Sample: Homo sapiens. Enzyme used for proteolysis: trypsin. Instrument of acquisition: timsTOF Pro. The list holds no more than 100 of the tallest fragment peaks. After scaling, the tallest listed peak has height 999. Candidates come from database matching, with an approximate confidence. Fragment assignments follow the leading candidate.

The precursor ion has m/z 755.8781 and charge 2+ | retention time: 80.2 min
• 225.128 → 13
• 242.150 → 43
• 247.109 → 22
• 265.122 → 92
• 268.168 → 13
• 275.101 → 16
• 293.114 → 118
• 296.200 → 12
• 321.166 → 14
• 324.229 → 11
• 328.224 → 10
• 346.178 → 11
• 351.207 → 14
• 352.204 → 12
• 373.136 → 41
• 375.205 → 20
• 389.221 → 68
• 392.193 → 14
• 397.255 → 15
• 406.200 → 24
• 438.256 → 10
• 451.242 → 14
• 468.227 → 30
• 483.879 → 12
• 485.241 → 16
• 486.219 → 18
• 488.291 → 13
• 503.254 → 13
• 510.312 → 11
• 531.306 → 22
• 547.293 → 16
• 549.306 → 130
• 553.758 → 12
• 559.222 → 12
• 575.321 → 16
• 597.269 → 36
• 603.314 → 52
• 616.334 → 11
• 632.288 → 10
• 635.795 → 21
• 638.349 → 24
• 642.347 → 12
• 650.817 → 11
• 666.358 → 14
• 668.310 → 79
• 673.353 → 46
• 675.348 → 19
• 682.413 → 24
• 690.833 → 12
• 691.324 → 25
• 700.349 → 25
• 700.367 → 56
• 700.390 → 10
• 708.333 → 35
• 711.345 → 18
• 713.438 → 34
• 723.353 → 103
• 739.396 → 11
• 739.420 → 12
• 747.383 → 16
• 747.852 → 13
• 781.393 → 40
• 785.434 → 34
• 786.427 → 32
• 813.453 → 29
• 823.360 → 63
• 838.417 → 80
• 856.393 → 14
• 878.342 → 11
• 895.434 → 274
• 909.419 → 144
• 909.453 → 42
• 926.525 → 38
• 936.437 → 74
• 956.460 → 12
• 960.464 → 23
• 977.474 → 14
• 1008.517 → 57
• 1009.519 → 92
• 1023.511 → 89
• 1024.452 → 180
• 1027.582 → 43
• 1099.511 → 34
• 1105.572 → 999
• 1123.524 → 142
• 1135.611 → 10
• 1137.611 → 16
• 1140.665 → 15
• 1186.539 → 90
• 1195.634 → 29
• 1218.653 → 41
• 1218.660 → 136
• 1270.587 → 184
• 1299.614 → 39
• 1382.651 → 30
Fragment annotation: y3+ +FC(pam)K = 468.227, y4+ +E = 597.269, y5+ +A = 668.310, y6+ +L = 781.393, y7+ +G = 838.417, y8+ +G = 895.434, y9+ +I = 1008.517, y10+ +P = 1105.572, y11+ +L = 1218.653, b2+ +EY = 293.114, b3+ +L = 406.200, b4+ +P = 503.254, b5+ +I = 616.334, b6+ +G = 673.353, b2-H2O+ = 275.101, b4-H2O+ = 485.241, a2+ = 265.122, internal GLA = 242.150, internal PIG = 268.168, internal LPI = 324.229
Interpretation: EYLPIGGLAEFC(pam)K (0.99)
Chemical formula: C70H107N15O20S | Calculated monoisotopic mass: 1509.7538 Da | Mass error: -8.0 ppm | Backbone bonds with an ion: 9 of 12 | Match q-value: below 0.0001